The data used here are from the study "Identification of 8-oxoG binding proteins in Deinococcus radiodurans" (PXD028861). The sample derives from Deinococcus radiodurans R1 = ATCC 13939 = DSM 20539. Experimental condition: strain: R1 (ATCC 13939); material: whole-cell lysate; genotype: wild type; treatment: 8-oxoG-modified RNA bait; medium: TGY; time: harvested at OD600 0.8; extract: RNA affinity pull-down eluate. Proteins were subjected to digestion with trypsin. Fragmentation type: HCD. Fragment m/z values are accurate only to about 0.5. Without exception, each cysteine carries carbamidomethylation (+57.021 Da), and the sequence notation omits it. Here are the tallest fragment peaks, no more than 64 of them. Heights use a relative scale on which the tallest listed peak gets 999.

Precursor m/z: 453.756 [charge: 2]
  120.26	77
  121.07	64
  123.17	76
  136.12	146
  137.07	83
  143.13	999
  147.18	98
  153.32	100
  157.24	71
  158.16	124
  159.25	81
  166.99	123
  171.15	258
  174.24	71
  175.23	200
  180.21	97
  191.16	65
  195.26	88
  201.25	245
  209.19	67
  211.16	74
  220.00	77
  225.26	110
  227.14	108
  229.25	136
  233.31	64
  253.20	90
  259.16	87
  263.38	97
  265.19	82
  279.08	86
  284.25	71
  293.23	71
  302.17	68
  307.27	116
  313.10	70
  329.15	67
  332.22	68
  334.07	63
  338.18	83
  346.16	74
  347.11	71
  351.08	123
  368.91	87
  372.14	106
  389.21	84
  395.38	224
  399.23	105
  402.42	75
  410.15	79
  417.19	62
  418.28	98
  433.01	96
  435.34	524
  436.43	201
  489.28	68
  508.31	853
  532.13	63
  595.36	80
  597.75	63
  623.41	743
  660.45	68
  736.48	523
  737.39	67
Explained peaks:
175.23	y1
338.18	y2
395.38	y3
508.31	y4
623.41	y5
736.48	y6
368.91	y6++
171.15	b2
284.25	b3
399.23	b4
157.24	y1-H2O
158.16	y1-NH3
143.13	a2
136.12	Y immonium
737.39	y6 iso1
Peptide call: GLLDLGYR, 99%
Mods: none; Elemental formula: C41H67N11O12; Theoretical neutral mass: 905.4971 Da; Cleavages seen: 6 of 7; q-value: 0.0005; Observed mass: 905.497 Da; Residues whose order the peaks leave open: G1-L2